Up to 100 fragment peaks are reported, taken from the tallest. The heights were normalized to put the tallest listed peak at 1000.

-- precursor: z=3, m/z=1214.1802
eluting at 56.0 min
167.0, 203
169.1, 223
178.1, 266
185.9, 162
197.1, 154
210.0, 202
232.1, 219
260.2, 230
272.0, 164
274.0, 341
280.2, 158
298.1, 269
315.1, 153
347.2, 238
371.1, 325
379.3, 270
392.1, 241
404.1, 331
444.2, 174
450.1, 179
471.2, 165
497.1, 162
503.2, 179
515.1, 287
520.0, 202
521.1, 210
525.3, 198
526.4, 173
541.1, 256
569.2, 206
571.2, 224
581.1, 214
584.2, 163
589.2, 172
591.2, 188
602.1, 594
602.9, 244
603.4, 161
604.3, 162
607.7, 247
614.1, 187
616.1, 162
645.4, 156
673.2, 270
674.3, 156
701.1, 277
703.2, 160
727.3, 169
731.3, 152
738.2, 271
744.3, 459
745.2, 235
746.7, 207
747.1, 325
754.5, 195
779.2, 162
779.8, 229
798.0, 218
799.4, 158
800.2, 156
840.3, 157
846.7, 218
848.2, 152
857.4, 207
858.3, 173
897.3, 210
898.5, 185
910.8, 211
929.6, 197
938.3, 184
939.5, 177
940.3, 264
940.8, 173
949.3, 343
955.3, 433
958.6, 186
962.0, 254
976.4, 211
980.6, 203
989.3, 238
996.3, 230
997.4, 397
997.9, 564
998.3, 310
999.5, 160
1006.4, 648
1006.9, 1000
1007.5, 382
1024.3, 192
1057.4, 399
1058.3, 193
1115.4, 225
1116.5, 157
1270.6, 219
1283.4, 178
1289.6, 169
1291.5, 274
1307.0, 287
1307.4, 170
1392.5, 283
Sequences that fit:
- IQC(cam)QDVLEC(cam)ADPVTPPGEC(cam)C(cam)PVC(cam)PHTTGGGNTN (90%)
Modified residues: carbamidomethylation on C3, carbamidomethylation on C9, carbamidomethylation on C19, carbamidomethylation on C20 and carbamidomethylation on C23
Formula: C146H230N44O55S5
Error: +0.9 ppm
Cleavages seen: 7 of 32
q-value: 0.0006
Neutral mass: 3639.519 Da
Peptide ends: one end was not made by the enzyme
Order taken from the database: I1-D5, E8-V13, P15-V22, P24-N33
Fragment ions: 444.2 -> y5-H2O; 645.4 -> b5; 744.3 -> b6; 745.2 -> b6 M+1; 840.3 -> b7-NH3 or y9-H2O; 857.4 -> b7; 955.3 -> y10; 1006.9 -> y19++; 1057.4 -> y20++; 1115.4 -> y11; 1116.5 -> y11 M+1; 1392.5 -> y26++ or b24++

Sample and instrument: Digestion of the proteins employed trypsin. The experiment used HCD for fragmentation. The fragment scans are low resolution (about ±0.5 m/z).